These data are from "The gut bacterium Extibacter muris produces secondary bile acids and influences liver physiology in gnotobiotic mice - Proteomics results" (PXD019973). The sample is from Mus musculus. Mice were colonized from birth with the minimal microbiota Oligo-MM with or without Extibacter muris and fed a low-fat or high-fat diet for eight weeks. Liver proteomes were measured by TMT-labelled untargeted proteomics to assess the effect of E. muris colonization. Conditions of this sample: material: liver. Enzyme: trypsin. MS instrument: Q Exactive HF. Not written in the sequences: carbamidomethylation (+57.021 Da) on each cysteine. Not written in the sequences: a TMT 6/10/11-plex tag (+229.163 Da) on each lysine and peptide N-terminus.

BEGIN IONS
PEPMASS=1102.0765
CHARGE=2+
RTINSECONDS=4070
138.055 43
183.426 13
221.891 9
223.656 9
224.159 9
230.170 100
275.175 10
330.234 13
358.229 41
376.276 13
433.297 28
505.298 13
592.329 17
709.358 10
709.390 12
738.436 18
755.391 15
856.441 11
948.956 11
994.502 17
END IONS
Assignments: 376.276 = y(1)+, 433.297 = y(2)+, 738.436 = y(5)+, 358.229 = b(1)+, 505.298 = b(2)+, 592.329 = b(3)+, 755.391 = b(4)+, 856.441 = b(5)+, 330.234 = a(1)+, 230.170 = intact tag
Potential peptides:
1. QFSYTHICAGASAFGK, probability 0.99
Formula: C94[13C]8H153N23[15N]2O27S; Calculated mass: 2202.1298 Da; Precursor error: +3.9 ppm; Measured neutral mass: 2202.138 Da